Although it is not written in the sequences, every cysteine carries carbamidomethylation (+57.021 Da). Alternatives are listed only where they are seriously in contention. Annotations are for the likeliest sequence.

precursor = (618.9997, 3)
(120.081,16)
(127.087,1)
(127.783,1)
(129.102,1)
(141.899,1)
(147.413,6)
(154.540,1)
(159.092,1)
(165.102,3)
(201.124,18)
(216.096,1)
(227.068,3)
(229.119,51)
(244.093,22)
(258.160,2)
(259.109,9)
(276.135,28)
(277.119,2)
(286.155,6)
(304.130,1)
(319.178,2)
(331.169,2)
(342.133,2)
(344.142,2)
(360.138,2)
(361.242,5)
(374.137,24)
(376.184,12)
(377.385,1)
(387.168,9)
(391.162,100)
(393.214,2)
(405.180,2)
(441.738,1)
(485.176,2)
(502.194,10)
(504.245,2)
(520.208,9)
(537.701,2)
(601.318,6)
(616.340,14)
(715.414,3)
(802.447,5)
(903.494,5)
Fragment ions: 616.340: y5, 715.414: y6, 802.447: y7, 903.494: y8, 286.155: b2, 393.214: y7-NH3(2+), 258.160: a2, 159.092: W immonium
First choice: VWVGGLGPWTSVAQLER (confidence 90%)
Formula: C86H131N23O23; Monoisotopic mass: 1853.9788 Da; Mass error: -0.8 ppm; Share of listed intensity explained: 9%; Measured neutral mass: 1853.977 Da

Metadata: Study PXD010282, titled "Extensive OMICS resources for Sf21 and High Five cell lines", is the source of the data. The study covers Spodoptera frugiperda and Trichoplusia ni. Recorded for this sample: strain: High Five; material: cells; extract: tryptic peptides, high pH reversed-phase prefractionated; method: MaxQuant Andromeda peak list, HCD FTMS. Protein cleavage by trypsin. These are deconvoluted peaks, so an ion of higher charge, the precursor included, can appear at its 1+ m/z.